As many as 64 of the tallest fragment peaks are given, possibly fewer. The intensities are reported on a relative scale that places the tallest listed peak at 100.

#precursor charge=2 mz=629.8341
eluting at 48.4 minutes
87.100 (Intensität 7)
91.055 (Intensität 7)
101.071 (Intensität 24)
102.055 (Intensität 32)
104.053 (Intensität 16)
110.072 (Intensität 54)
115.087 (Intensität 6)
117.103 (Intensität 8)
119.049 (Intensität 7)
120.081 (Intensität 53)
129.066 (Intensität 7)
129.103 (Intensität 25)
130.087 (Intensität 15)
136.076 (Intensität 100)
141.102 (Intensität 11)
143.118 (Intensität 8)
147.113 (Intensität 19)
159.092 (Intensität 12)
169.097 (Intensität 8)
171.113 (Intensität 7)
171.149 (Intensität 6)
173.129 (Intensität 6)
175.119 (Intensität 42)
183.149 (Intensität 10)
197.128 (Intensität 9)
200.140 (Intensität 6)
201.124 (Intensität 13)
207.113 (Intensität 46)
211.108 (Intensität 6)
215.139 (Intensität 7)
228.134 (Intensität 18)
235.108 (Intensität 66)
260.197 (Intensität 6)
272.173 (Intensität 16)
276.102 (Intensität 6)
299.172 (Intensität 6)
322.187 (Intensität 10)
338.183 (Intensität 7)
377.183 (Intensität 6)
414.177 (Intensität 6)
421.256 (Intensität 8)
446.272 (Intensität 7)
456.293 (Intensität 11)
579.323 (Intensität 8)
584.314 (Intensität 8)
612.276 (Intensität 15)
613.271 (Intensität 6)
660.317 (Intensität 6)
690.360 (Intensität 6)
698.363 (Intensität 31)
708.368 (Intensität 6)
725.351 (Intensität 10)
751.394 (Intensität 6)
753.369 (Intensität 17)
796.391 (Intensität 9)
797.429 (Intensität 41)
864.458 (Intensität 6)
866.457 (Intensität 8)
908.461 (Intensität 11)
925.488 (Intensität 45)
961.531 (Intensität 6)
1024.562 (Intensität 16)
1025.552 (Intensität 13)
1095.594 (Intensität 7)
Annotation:
175.119  y(1)
322.187  y(2)
421.256  y(3)
584.314  y(4)
698.363  y(5)
797.429  y(6)
925.488  y(7)
1024.562  y(8)
1095.594  y(9)
235.108  b(2)
908.461  y(7)-NH3
207.113  a(2)
143.118  AV-CO internal
171.113  AV internal
200.140  VQ-CO internal
228.134  VQ internal
299.172  AVQ internal
377.183  VNY internal
101.071  imm(Q)
120.081  imm(F)
136.076  imm(Y)
Proposed sequence: YAVQVNYVFR
Probability: 0.99
Other contenders: none found
Chemical formula: C60H87N15O15 | Calculated mass: 1257.6506 Da | Matched intensity: 55% | Bond coverage: 9 of 9 | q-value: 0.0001 | Precursor neutral mass: 1257.654 Da

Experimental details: The peptides result from digestion with trypsin. The spectra were recorded with HCD fragmentation.